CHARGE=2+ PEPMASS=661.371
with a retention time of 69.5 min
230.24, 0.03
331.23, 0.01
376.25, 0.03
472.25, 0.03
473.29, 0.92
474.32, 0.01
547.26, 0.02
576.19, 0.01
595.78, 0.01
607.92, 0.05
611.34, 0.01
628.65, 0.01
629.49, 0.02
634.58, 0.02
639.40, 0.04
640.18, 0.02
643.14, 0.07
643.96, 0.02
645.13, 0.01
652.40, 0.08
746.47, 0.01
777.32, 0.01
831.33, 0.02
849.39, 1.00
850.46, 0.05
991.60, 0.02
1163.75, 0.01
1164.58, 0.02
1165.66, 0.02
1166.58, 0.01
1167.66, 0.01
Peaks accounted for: 376.25 y1 +K(tmt), 473.29 y2 +P, 991.60 y8, 849.39 b7, 831.33 b7-H2O, 652.40 p-H2O 2+, 474.32 y2 13C, 850.46 b7 13C
First choice: (tmt)-TSGTTGDPK(tmt) 0.99
Bonds covered: 3 of 8
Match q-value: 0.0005
Source protein: Long-chain-fatty-acid--CoA ligase 5 (Acsl5, O88813)
Protein positions: 261-269
Termini: one end was not made by the enzyme
Stretches of unproven order: S2-D7

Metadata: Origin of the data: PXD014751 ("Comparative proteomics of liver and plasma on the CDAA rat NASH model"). This sample is of Rattus norvegicus origin. Sample conditions: strain: Han Wistar (RjHan:WI); time: 12 weeks on diet; diet: CDAA and CSAA animals mixed in one TMT plex. Cleavage enzyme: trypsin. Spectra were acquired by CID fragmentation; the instrument was Orbitrap Fusion Lumos. MS2 resolution: low (0.5 m/z tolerance).